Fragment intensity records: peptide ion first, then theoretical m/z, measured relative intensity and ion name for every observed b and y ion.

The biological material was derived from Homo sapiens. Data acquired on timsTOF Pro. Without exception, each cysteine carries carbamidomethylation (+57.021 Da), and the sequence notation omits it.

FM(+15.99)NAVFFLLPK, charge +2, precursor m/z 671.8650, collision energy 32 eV
244.166/43 <y2>
295.111/100 <b2>
409.154/35 <b3>
470.334/58 <y4>
480.191/37 <b4>
579.260/67 <b5>
617.402/66 <y5>
764.471/75 <y6>
863.539/71 <y7>
934.576/26 <y8>
1048.619/36 <y9>
1099.564/8 <b9>

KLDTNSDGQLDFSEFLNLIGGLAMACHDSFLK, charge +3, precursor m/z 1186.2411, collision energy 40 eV
594.281/100 <b11++>
675.321/90 <y12++>
703.831/61 <y13++>
746.383/29 <y6>
906.414/43 <y7>
959.443/31 <b9>
962.950/70 <b17++>
977.451/48 <y8>
1019.492/59 <b18++>
1076.034/54 <b19++>
1108.491/51 <y9>
1112.050/22 <y20++>
1187.554/65 <b11>
1550.697/25 <b14>

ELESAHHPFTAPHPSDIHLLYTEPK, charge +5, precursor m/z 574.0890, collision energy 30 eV
243.134/52 <b2>
244.166/100 <y2>
319.163/65 <y5++>
373.208/40 <y3>
402.685/59 <b7++>
474.256/38 <y4>
557.319/59 <y9++>
614.832/37 <y10++>
637.319/59 <y5>
658.348/30 <y11++>
667.305/40 <b6>
706.875/48 <y12++>
750.403/58 <y6>
775.404/70 <y13++>
819.887/14 <b15++>
863.487/32 <y7>
877.400/6 <b16++>
901.416/24 <b8>
933.942/84 <b17++>
983.507/40 <y17++>
1000.546/36 <y8>
1002.472/12 <b18++>
1032.033/40 <y18++>
1228.657/31 <y10>

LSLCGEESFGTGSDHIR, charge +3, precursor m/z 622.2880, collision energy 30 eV
288.203/37 <y2>
314.164/32 <y5++>
393.199/39 <y7++>
421.709/90 <y8++>
425.262/34 <y3>
474.238/51 <b4>
495.244/44 <y9++>
531.260/28 <b5>
538.760/33 <y10++>
540.289/15 <y4>
603.281/41 <y11++>
627.321/41 <y5>
660.302/34 <b6>
667.802/10 <y12++>
684.342/40 <y6>
696.313/42 <y13++>
776.328/94 <y14++>
785.390/100 <y7>
789.330/47 <b15++>
789.345/18 <b7>
832.870/84 <y15++>
842.411/53 <y8>
876.377/94 <b8>
876.386/82 <y16++>
989.480/56 <y9>
1023.445/5 <b9>
1076.512/71 <y10>
1080.467/32 <b10>
1205.555/17 <y11>
1391.619/4 <y13>
1551.649/10 <y14>

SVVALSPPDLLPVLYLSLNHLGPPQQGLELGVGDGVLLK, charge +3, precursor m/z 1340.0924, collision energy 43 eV
357.213/95 <b4>
470.297/53 <b5>
557.329/87 <b6>
644.398/100 <y6>
857.509/46 <y9>

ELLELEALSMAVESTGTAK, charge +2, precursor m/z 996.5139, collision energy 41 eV
243.134/32 <b2>
319.198/28 <y3>
356.218/40 <b3>
376.219/34 <y4>
477.267/50 <y5>
485.261/100 <b4>
564.299/32 <y6>
598.345/36 <b5>
693.341/18 <y7>
727.387/24 <b6>
792.410/34 <y8>
798.424/50 <b7>
863.447/64 <y9>
911.508/29 <b8>
994.487/10 <y10>
998.540/90 <b9>
1081.519/19 <y11>
1129.581/24 <b10>
1194.604/16 <y12>
1200.618/18 <b11>
1265.641/24 <y13>
1394.683/12 <y14>

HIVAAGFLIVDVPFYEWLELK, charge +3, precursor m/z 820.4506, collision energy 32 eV
260.197/46 <y2>
405.237/100 <b8++>
461.779/81 <b9++>
492.293/38 <b5>
502.324/31 <y4>
511.313/66 <b10++>
549.314/46 <b6>
568.827/33 <b11++>
612.819/60 <y9++>
618.361/96 <b12++>
696.383/48 <b7>
809.467/50 <b8>
922.551/49 <b9>
980.509/5 <y7>
1055.567/46 <y18++>
1224.630/44 <y9>
1235.715/49 <b12>
1438.725/59 <y11>

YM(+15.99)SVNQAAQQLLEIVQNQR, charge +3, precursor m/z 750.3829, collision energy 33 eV
398.138/64 <b3>
417.220/98 <y3>
497.206/67 <b4>
500.283/100 <y8++>
545.279/45 <y4>
611.249/53 <b5>
644.347/81 <y5>
720.402/41 <y12++>
739.308/71 <b6>
757.432/41 <y6>
810.345/92 <b7>
881.382/62 <b8>
886.474/67 <y7>
999.558/97 <y8>
1009.441/35 <b9>
1112.642/61 <y9>
1250.583/51 <b11>

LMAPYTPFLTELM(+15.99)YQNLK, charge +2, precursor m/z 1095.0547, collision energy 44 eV
245.132/80 <b2>
316.169/71 <b3>
374.240/9 <y3>
502.298/45 <y4>
677.333/83 <b6>
1054.524/100 <y8>
1512.777/53 <y12>

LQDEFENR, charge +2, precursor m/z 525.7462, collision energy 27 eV
242.150/25 <b2>
289.162/17 <y2>
357.177/22 <b3>
418.204/37 <y3>
486.219/23 <b4>
565.273/21 <y4>
633.288/17 <b5>
694.315/15 <y5>
809.342/100 <y6>
937.401/38 <y7>